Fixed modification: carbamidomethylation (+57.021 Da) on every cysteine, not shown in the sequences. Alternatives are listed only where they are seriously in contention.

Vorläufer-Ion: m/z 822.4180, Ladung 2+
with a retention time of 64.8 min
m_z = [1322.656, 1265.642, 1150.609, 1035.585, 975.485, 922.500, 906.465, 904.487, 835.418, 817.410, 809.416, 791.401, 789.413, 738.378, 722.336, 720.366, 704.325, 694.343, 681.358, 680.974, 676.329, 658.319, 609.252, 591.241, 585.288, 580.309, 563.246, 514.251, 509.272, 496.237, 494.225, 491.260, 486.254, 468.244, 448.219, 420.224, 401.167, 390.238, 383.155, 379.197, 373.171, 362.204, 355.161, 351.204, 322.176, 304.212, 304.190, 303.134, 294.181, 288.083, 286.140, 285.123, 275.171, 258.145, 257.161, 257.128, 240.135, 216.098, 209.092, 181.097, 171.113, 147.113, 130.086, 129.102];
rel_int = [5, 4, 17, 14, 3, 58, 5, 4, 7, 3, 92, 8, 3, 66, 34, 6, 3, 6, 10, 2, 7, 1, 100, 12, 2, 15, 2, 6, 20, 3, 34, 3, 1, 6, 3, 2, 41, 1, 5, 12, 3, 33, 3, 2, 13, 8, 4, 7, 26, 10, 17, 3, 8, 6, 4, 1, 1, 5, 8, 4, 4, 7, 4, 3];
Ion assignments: 609.252 -> b6 | 809.416 -> y8 | 738.378 -> y7 | 922.500 -> y9 | 401.167 -> int. IGDD | 722.336 -> b7 | 494.225 -> b5 | 362.204 -> y3 | 294.181 -> a3 | 509.272 -> y4 | 286.140 -> int. IGD | 1150.609 -> y11 | 580.309 -> y5 | 1035.585 -> y10 | 322.176 -> b3 | 379.197 -> b4 | 591.241 -> b6-H2O | 288.083 -> int. GDD | 681.358 -> y6 | 209.092 -> b2 | 791.401 -> y8-H2O | 275.171 -> y2 | 147.113 -> y1 | 835.418 -> b8 | 258.145 -> y2-NH3 | 694.343 -> a7 | 720.366 -> y7-H2O | 1322.656 -> y13 | 906.465 -> b9 | 216.098 -> int. SQ | 181.097 -> a2 | 904.487 -> y9-H2O | 257.161 -> y2-H2O | 171.113 -> int. IG | 1265.642 -> y12 | 130.086 -> y1-NH3 | 704.325 -> b7-H2O | 129.102 -> y1-H2O | 817.410 -> b8-H2O | 491.260 -> y4-H2O | 351.204 -> a4
Suggested sequence: (pyro)-QPIGDDLLAGTAFSQK
Posterior probability: 99%
Modifications: cyclisation to pyroglutamate on the N-terminus | Matched intensity: 90% | Protein match: Slr2144 protein (slr2144, P73681) | Organism: Synechocystis sp. | Observed mass: 1642.821 Da | Residues the ladder does not order: Q1-P2

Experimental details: The material is from Synechocystis sp. PCC 6803 substr. GT-I. Proteolytic enzyme: trypsin. MS/MS on Q Exactive HF, fragmentation by HCD.